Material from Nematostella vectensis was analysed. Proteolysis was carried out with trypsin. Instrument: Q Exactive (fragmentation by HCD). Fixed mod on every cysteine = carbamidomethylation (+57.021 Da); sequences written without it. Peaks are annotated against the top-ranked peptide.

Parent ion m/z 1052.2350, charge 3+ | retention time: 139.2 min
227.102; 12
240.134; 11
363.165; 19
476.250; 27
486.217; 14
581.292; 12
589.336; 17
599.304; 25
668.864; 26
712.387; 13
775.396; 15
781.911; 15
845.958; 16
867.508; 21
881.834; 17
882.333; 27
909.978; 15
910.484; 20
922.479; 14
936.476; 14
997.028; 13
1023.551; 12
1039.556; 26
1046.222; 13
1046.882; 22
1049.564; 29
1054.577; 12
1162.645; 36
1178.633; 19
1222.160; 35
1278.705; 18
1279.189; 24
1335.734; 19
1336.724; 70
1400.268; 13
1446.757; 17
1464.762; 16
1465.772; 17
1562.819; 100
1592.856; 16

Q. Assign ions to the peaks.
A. 227.102 (PE internal), 486.217 (b5), 581.292 (b6-H2O), 599.304 (b6), 668.864 (b13^2), 712.387 (b7), 781.911 (y14^2), 845.958 (y15^2), 867.508 (y7), 909.978 (b17^2), 910.484 (b17^2 13C), 936.476 (b9), 997.028 (y18^2), 1039.556 (y9), 1046.222 (p-H2O^3), 1049.564 (b10), 1162.645 (b11), 1178.633 (y21^2), 1222.160 (y22^2), 1278.705 (y23^2), 1336.724 (b13), 1446.757 (b14-H2O), 1464.762 (b14), 1465.772 (y13), 1562.819 (y14), 1592.856 (b15)

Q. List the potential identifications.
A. SPATELISHIISSQKPEPTVGDLVVYFAR (near certain, 99%)

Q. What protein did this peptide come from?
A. Death domain-containing protein (NEMVEDRAFT_v1g237924, A7RFT1), residues 557 to 585.

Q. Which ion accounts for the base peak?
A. The identity of the m/z 1562.819 peak is y14: the last 14 residues (PEPTVGDLVVYFAR), charge 1+.

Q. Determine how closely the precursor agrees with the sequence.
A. The theoretical value, m/z 1052.2309, yields a relative error of +3.9 ppm.

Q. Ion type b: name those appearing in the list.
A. b5, b6, b7, b9, b10, b11, b13, b14, b15 and b17.